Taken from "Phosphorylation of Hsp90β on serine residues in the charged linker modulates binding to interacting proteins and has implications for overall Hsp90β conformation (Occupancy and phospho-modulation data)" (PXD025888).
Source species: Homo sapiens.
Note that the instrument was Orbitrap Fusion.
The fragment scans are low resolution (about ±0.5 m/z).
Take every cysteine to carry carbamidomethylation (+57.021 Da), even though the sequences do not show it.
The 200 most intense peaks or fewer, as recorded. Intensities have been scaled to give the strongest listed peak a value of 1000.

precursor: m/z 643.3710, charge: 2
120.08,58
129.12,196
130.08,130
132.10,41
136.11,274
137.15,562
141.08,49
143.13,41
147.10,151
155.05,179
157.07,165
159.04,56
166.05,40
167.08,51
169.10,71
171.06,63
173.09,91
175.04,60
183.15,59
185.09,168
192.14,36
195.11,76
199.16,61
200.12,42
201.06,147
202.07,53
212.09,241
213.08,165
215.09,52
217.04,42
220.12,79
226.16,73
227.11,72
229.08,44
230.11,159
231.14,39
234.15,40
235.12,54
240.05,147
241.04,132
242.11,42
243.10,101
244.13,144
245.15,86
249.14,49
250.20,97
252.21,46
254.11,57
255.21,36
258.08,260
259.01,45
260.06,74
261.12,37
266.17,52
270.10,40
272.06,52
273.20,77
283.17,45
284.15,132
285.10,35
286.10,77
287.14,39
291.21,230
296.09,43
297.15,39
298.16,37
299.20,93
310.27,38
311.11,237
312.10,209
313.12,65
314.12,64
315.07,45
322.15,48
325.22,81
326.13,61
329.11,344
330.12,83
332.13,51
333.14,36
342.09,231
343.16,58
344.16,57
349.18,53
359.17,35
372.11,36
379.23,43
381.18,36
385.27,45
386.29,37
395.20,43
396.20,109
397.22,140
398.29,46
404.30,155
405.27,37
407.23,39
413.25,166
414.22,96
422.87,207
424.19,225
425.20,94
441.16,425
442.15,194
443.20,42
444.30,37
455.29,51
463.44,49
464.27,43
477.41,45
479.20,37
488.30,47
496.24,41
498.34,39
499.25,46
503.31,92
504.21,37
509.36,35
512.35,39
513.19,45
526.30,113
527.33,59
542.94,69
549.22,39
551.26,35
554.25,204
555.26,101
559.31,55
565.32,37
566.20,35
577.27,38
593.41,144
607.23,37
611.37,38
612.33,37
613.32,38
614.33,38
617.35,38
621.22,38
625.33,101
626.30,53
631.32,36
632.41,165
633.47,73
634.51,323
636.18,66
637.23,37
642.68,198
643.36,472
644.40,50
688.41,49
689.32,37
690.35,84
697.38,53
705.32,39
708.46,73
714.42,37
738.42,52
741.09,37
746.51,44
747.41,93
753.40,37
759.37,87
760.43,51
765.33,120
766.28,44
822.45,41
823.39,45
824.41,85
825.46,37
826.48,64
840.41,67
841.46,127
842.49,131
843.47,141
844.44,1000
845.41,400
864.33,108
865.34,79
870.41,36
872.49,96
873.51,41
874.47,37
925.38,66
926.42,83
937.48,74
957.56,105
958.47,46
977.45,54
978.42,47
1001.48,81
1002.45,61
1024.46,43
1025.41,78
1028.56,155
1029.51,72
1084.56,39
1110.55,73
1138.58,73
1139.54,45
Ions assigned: y1+ +K(+8.01) at 155.05; y2+ +K(+8.01) at 291.21; y3+ +I at 404.30; y4+ +V at 503.31; y5+ +E at 632.41; y6+ +D at 747.41; y7+ +P at 844.44; y7++ at 422.87; y8+ +I at 957.56; y9+ +A at 1028.56; b2+ +QE at 258.08; b3+ +A at 329.11; b4+ +I at 442.15; y1-H2O+ at 137.15; y2-H2O+ at 273.20; y7-H2O+ at 826.48; b2-H2O+ at 240.05; b3-H2O+ at 311.11; b4-H2O+ at 424.19; b7-H2O+ at 765.33; b8-H2O+ at 864.33; b9-H2O+ at 977.45; a2+ at 230.11; parent-H2O++ at 634.51; y3+ 13C at 405.27; b4+ 13C at 443.20; y4+ 13C at 504.21; y5+ 13C at 633.47; y7+ 13C at 845.41; y8+ 13C at 958.47; y9+ 13C at 1029.51
Top hit: QEAIPDEVIK(+8.01)K(+8.01)
How sure: 99%
Next best: n/a
Explained intensity: 32%
From protein: Insulin-degrading enzyme (IDE, P14735)
Protein positions: 502-512
Species: Homo sapiens
Observed mass: 1284.727 Da
Residues whose order the peaks leave open: Q1-E2